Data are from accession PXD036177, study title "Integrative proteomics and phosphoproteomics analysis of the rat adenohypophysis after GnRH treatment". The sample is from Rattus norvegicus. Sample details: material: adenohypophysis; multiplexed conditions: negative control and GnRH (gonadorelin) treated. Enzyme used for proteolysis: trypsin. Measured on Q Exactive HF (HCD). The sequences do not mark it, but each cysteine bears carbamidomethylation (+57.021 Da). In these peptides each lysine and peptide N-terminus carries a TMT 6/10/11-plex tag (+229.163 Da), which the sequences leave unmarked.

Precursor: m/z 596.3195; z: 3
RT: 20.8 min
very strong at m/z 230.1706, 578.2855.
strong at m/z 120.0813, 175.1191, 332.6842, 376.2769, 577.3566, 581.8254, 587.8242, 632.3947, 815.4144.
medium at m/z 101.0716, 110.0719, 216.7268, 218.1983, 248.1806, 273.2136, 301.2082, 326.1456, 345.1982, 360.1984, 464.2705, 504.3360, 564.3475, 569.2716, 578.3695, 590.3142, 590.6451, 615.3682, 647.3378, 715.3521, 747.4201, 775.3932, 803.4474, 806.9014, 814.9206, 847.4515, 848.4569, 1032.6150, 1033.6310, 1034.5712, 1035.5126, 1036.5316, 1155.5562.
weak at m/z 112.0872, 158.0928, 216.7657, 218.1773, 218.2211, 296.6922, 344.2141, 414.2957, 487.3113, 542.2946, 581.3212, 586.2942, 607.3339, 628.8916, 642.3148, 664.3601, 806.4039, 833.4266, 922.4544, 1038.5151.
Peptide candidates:
#1 YRDQFTDQQK (probable, 90%)
Mass error: -2.7 ppm; Cleavages seen: 6 of 9; Order not fixed by the main ion series: Y1-D3, Q4-F5
What each peak is: 101.0716: imm. Q | 112.0872: imm. R-NH3 | 120.0813: imm. F | 230.1706: intact tag | 332.6842: b_3^2 | 376.2769: y_1 | 487.3113: y_2-NH3 | 504.3360: y_2 | 569.2716: b_7-H2O^2 | 578.2855: b_7^2 | 590.3142: precursor-H2O^3 | 590.6451: precursor-NH3^3 | 615.3682: y_3-NH3 | 632.3947: y_3 | 642.3148: b_8^2 | 647.3378: b_3-NH3 | 664.3601: b_3 | 747.4201: y_4 | 775.3932: b_4-NH3 | 848.4569: y_5 | 922.4544: b_5-NH3 | 1155.5562: b_7